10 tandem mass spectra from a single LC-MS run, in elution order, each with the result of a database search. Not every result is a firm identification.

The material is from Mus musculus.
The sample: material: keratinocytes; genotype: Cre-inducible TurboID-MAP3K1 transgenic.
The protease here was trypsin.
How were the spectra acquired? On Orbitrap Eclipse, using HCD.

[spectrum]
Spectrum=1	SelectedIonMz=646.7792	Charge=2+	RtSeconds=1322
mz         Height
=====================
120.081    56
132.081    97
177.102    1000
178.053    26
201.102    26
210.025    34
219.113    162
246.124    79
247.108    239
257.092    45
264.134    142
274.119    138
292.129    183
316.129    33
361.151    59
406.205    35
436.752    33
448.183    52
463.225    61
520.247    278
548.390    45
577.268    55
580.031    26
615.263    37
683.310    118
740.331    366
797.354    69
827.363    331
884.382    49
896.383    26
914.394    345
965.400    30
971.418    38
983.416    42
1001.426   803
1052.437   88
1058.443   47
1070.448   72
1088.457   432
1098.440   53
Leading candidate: [Carbamidomethyl]-FSSSSGYGGGSSR (prob. 0.75)
Labelled peaks: 177.102 -> a1; 1001.426 -> y11; 1088.457 -> y12; 740.331 -> y8; 914.394 -> y10; 827.363 -> y9; 520.247 -> y6; 292.129 -> b2; 264.134 -> a2; 274.119 -> b2-H2O; 683.310 -> y7; 1070.448 -> y12-H2O; 463.225 -> y5; 361.151 -> b3-H2O; 120.081 -> immonium F; 448.183 -> b4-H2O; 983.416 -> y11-H2O; 406.205 -> y4; 896.383 -> y10-H2O

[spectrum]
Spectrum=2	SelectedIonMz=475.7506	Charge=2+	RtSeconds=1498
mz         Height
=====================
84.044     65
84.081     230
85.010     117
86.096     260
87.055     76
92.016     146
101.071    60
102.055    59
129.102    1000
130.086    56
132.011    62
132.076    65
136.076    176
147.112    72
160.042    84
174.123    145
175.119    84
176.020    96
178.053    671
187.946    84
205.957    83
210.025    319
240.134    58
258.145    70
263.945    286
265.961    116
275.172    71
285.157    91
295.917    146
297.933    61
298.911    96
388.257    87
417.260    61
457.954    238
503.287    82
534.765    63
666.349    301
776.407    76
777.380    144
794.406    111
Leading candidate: unidentified

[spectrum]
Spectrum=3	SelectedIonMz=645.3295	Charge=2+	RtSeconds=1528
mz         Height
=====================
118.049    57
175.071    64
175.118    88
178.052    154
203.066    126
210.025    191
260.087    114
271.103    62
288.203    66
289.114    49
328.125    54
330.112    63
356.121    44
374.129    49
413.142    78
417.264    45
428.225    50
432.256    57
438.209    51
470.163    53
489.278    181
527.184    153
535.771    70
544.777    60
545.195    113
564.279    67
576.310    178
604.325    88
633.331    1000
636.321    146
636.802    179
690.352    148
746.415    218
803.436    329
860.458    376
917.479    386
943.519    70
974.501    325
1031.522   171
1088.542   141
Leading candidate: QAM[Oxidation]GE[Carbamidomethyl]QAVALAK (prob. 0.35); else PKGHPHM[Oxidation]NSIR (prob. 0.05)
The fragments do not clearly separate these candidates.
Labelled peaks (first sequence): 636.321 -> precursor-H2O++; 943.519 -> y9; 330.112 -> b3-NH3

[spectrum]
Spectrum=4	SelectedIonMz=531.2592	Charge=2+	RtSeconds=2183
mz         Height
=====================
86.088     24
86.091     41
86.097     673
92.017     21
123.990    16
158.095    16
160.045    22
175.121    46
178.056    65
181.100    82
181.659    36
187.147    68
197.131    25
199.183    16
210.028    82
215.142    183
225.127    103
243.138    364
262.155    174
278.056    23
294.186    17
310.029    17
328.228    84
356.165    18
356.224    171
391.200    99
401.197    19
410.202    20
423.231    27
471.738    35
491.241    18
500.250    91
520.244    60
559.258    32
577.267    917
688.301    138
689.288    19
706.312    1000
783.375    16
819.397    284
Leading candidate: [Formyl]-TLLEGEESR (prob. 0.85)
Chemical formula: C43H72N12O19 | Theoretical neutral mass: 1060.5037 Da | Mass error: +0.2 ppm | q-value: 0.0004 | Source protein: Keratin, type II cytoskeletal 1 (KRT1, P04264)
Labelled peaks: 706.312 -> y6; 577.267 -> y5; 86.097 -> immonium L/I; 243.138 -> b2; 819.397 -> y7; 215.142 -> a2; 262.155 -> y2; 356.224 -> b3; 688.301 -> y6-H2O; 225.127 -> b2-H2O; 391.200 -> y3; 328.228 -> a3; 520.244 -> y4; 175.121 -> y1; 559.258 -> y5-H2O; 410.202 -> y7++; 689.288 -> y6-NH3; 401.197 -> y7-H2O++; 158.095 -> y1-NH3

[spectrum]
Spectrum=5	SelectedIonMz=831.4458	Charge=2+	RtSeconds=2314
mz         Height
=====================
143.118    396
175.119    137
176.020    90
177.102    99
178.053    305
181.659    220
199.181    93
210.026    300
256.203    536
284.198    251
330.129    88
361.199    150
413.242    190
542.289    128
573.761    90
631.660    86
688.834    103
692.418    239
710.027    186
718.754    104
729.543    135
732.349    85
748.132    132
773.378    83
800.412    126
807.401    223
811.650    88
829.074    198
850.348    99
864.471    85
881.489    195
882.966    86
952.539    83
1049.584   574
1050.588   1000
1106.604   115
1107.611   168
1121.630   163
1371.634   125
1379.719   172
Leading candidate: [Carbamidomethyl]-IIEEAPAPGINPEVR (prob. 0.70)
Labelled peaks: 1049.584 -> y10; 256.203 -> a2; 143.118 -> a1; 284.198 -> b2; 881.489 -> y8; 413.242 -> b3; 175.119 -> y1; 542.289 -> b4; 330.129 -> internal EEA; 864.471 -> y8-NH3; 952.539 -> y9

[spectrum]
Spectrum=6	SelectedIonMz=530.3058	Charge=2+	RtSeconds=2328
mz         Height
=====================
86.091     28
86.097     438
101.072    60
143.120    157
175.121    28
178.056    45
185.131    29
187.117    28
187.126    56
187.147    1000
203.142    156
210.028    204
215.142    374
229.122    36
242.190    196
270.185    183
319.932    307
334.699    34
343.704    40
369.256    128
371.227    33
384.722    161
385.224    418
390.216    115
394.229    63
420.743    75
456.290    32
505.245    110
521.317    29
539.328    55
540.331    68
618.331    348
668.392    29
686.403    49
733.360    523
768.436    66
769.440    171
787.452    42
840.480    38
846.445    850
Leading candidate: [Carbamidomethyl]-LVVSTQTALA (prob. 0.35)
Labelled peaks: 86.097 -> immonium L/I; 242.190 -> a2; 270.185 -> b2; 143.120 -> a1; 203.142 -> y2; 369.256 -> b3; 768.436 -> b7-H2O; 101.072 -> immonium Q; 539.328 -> b5-H2O; 456.290 -> b4

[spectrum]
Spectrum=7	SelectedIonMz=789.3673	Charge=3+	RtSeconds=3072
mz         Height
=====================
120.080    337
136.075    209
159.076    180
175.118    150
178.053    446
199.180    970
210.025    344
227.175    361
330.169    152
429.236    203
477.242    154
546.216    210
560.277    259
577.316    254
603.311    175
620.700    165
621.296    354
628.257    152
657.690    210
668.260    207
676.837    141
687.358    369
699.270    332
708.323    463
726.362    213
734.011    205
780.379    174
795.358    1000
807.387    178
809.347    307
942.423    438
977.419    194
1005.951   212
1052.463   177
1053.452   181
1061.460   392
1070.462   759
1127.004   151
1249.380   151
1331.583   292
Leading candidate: LLEGEDAH[Carbamidomethyl]LSSSQFSSGSQSSR (prob. 0.30); else LLEGED[Carbamidomethyl]AHLSSSQFSSGSQSSR (prob. 0.20); else LLEGE[Carbamidomethyl]DAHLSSSQFSSGSQSSR (prob. 0.20); else LLE[Carbamidomethyl]GEDAHLSSSQFSSGSQSSR (prob. 0.05)
These differ only in where the modification sits.
Labelled peaks (first sequence): 795.358 -> y8; 199.180 -> a2; 1070.462 -> y20++; 708.323 -> y7; 942.423 -> y9; 1061.460 -> y20-H2O++; 227.175 -> b2; 621.296 -> y6; 120.080 -> immonium F; 1331.583 -> y13; 1005.951 -> y19++; 977.419 -> y18++; 1053.452 -> y10-NH3; 1052.463 -> y10-H2O; 477.242 -> y4; 1127.004 -> y21++; 175.118 -> y1

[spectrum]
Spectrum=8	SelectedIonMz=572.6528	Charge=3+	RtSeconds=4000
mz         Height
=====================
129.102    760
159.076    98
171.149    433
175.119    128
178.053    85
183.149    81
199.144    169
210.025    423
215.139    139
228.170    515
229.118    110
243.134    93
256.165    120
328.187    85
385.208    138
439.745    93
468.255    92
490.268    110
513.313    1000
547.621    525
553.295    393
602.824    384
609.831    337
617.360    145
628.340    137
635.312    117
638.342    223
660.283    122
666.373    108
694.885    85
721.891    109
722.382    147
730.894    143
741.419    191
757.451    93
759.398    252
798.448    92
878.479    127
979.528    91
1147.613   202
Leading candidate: no reliable match

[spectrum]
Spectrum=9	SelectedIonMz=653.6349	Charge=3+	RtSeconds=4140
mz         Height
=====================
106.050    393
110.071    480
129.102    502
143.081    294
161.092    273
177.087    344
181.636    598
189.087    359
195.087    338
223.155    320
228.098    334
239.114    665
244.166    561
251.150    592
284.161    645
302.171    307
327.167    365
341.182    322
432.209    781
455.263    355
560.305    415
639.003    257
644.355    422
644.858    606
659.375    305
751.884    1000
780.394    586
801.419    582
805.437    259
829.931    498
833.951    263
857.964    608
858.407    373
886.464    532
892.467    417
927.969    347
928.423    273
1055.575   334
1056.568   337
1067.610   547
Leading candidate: NEC[Carbamidomethyl]FLSH[Carbamidomethyl]KDDSPDLPK (prob. 0.10); else NEC[Carbamidomethyl]FLSHKD[Carbamidomethyl]DSPDLPK (prob. 0.10); else NEC[Carbamidomethyl]FLSHKDD[Carbamidomethyl]SPDLPK (prob. 0.10); else NEC[Carbamidomethyl]FLSHKDDSPD[Carbamidomethyl]LPK (prob. 0.05)
These differ only in where the modification sits.
Labelled peaks (first sequence): 244.166 -> y2; 129.102 -> y1-H2O; 110.071 -> immonium H; 858.407 -> y14++

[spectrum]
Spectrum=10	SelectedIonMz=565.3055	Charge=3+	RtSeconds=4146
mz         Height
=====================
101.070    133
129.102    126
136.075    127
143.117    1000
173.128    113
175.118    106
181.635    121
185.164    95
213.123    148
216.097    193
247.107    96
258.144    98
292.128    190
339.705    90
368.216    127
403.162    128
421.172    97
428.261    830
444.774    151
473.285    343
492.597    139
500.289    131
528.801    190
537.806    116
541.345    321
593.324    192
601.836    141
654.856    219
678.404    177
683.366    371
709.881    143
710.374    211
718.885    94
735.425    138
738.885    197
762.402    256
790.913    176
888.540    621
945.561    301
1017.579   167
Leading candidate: [Carbamidomethyl]-LSQYQEPIHLPGVR (prob. 0.60)
Labelled peaks: 143.117 -> a1; 428.261 -> y4; 888.540 -> y8; 541.345 -> y5; 762.402 -> y13++; 654.856 -> y11++; 710.374 -> y12-NH3++; 216.097 -> internal SQ; 292.128 -> internal QY; 678.404 -> y6; 1017.579 -> y9; 444.774 -> y8++; 709.881 -> y12-H2O++; 101.070 -> immonium Q; 500.289 -> y9-H2O++; 403.162 -> internal YQE-H2O; 136.075 -> immonium Y; 175.118 -> y1; 258.144 -> b2; 421.172 -> internal YQE; 718.885 -> y12++; 339.705 -> y6++